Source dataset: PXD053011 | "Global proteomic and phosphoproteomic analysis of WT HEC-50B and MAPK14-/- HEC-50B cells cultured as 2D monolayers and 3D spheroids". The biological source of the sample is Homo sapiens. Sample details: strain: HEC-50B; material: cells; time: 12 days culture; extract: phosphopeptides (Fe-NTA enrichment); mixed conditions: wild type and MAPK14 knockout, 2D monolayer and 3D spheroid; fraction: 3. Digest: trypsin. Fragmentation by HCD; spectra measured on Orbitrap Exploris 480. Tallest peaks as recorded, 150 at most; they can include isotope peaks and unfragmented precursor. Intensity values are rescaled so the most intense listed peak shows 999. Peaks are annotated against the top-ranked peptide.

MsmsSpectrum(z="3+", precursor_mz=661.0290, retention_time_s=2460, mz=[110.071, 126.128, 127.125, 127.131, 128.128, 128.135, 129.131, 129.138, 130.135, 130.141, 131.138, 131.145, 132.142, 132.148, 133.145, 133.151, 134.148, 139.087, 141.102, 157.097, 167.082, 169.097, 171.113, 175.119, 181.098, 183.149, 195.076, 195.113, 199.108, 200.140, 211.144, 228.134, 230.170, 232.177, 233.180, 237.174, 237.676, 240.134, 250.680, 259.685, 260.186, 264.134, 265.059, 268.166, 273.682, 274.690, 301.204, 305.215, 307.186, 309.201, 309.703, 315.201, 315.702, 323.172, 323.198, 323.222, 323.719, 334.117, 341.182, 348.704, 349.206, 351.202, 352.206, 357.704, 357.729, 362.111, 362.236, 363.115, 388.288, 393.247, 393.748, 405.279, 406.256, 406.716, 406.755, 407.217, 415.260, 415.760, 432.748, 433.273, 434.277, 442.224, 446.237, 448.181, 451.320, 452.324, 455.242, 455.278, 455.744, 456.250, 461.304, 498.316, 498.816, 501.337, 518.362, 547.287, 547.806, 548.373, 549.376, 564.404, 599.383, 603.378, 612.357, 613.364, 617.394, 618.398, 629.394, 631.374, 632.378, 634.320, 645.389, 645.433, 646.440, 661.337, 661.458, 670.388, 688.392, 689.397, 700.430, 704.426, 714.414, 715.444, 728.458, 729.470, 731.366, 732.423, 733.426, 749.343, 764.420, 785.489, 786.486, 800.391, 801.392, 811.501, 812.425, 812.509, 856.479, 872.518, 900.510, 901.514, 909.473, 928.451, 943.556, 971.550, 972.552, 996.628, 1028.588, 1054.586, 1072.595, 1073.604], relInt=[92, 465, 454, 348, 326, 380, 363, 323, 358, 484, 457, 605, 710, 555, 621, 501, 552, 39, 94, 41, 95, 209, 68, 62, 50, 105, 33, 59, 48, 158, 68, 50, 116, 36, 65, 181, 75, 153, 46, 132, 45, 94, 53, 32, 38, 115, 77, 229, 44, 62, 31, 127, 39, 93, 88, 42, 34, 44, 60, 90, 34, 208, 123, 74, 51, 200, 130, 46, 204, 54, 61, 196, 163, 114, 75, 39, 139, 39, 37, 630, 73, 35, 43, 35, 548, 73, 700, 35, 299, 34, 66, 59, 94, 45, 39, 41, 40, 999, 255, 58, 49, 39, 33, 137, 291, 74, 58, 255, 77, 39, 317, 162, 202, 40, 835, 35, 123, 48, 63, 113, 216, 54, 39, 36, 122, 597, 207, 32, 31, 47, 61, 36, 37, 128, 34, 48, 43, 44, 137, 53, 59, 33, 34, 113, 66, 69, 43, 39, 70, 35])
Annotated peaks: 126.128: tag reporter, 127.125: tag reporter, 127.131: tag reporter, 128.128: tag reporter, 128.135: tag reporter, 129.131: tag reporter, 129.138: tag reporter, 130.135: tag reporter, 130.141: tag reporter, 131.138: tag reporter, 131.145: tag reporter, 132.142: tag reporter, 132.148: tag reporter, 133.145: tag reporter, 133.151: tag reporter, 134.148: tag reporter, 141.102: internal-AP-28, 169.097: internal-AP, 171.113: internal-PT-28, 181.098: internal-PT-18, 195.113: internal-PP, 199.108: internal-PT, 240.134: internal-PAA, 265.059: internal-PS[Phospho], 274.690: y2^2, 305.215: cleaved tag, 309.201: y3-98^2, 309.703: y3-98^2 iso1, 341.182: internal-TPAA, 357.729: y4-98^2, 362.111: internal-PPS[Phospho], 362.236: b1, 363.115: internal-PPS[Phospho] iso1, 405.279: a2, 406.256: y5-98^2, 406.716: y4^2, 406.755: y5-98^2 iso1, 407.217: y4^2 iso1, 415.260: b2-18, 433.273: b2, 434.277: b2 iso1, 446.237: y5-18^2, 451.320: y1, 452.324: y1 iso1, 455.242: y5^2, 455.744: y5^2 iso1, 548.373: y2, 549.376: y2 iso1, 603.378: a4, 613.364: b4-18, 617.394: y3-98, 618.398: y3-98 iso1, 631.374: b4, 632.378: b4 iso1, 704.426: a5, 714.414: b5-18, 732.423: b5, 733.426: b5 iso1, 811.501: y5-98, 812.425: y4, 812.509: y5-98 iso1, 872.518: a7, 900.510: b7, 901.514: b7 iso1, 909.473: y5, 943.556: a8, 971.550: b8, 972.552: b8 iso1, 1054.586: b9-18, 1072.595: b9, 1073.604: b9 iso1
Candidates, best first:
#1 [TMTpro]-GAPTTPAATPPS[Phospho]PK[TMTpro]: firm, 99%
Bond coverage: 10 of 13
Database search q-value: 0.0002
Organism: Homo sapiens
Precursor neutral mass: 1980.065 Da
Order taken from the database: P3-T4, P6-A7, P11-S12